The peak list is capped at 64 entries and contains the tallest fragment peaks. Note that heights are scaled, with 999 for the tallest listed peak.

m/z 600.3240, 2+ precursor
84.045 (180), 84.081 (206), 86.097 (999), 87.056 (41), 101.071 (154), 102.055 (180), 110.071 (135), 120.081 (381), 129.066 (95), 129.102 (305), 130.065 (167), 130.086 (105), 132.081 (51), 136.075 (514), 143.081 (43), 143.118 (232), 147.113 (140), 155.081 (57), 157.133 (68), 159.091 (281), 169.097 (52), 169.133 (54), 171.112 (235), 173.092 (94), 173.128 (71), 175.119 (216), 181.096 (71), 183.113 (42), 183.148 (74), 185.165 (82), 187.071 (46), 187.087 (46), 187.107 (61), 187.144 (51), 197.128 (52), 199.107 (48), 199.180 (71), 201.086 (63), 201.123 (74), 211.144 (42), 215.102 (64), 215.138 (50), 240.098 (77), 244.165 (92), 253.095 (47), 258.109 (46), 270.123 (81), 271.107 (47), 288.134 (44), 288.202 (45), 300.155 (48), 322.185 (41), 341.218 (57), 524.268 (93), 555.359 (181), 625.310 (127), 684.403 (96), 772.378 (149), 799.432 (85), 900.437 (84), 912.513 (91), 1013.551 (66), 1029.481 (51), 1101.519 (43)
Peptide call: WTLDEPAVLR [very strong, 99%]
Modifications: none; Elemental formula: C55H86N14O16; Calculated monoisotopic mass: 1198.6346 Da; Protein match: Cysteinyl-tRNA synthetase class Ia DALR domain-containing protein (PANT1444_LOCUS11979, A0A7S0HN94); Position in protein: 199-208; Measured neutral mass: 1198.633 Da; Stretches of unproven order: P6-V8
Fragment ions:
175.119: y_1 +R
288.202: y_2 +L
555.359: y_5 +PAV
684.403: y_6 +E
799.432: y_7 +D
912.513: y_8 +L
1013.551: y_9 +T
288.134: b_2 +WT
270.123: b_2-H2O
84.045: imm E-H2O
86.097: imm L/I
102.055: imm E
159.091: imm W
Probable second peptide in the scan: VAEQFTAMFR (2+, m/z 600.30): b_2 171.112, b_3 300.155, y_2 322.185, y_5 625.310, y_6 772.378, y_7 900.437, y_8 1029.481

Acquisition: The sample was obtained from Phaeocystis antarctica. The enzyme used for digestion was trypsin. Instrument used: Q Exactive.